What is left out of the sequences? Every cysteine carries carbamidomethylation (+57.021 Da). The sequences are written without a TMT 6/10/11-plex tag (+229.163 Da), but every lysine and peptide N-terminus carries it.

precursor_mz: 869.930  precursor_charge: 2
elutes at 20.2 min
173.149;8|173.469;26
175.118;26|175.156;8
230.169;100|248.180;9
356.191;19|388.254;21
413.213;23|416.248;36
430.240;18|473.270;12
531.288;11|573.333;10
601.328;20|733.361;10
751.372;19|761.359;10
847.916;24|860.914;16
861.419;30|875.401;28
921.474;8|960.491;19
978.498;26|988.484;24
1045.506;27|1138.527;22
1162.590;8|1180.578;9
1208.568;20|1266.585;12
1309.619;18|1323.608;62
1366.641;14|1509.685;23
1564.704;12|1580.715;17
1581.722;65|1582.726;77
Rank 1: WGQCGGIGYTGPTR
Certainty: confident, 99%
Modifications: only the fixed ones; Calculated monoisotopic mass: 1737.8460 Da; Share of listed intensity explained: 71%; Bonds covered: 12 of 13; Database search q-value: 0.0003; Measured neutral mass: 1737.845 Da
Peak annotations:
ion	m/z
y1	175.118
tag ion	230.169
y3-NH3	356.191
a1	388.254
y4-NH3	413.213
b1	416.248
y4	430.240
b2	473.270
y5	531.288
a3	573.333
b3	601.328
y7-H2O	733.361
y7	751.372
b4	761.359
precursor-H2O^2	860.914
precursor-NH3^2	861.419
b6	875.401
y9	921.474
y10-H2O	960.491
y10	978.498
b7	988.484
b8	1045.506
y11	1138.527
a9	1180.578
b9	1208.568
y12	1266.585
b10	1309.619
y13	1323.608
b11	1366.641

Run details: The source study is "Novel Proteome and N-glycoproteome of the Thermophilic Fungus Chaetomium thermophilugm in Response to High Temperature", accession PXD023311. Derived from Thermochaetoides thermophila. Sample details: strain: CGMCC 3.17990; material: mycelium; medium: CCM medium; time: 3 days growth; temperature: 30, 50 and 55 °C mixed in one TMT set; fraction: 8. Protease: trypsin. Spectra from Q Exactive Plus, fragmentation method HCD.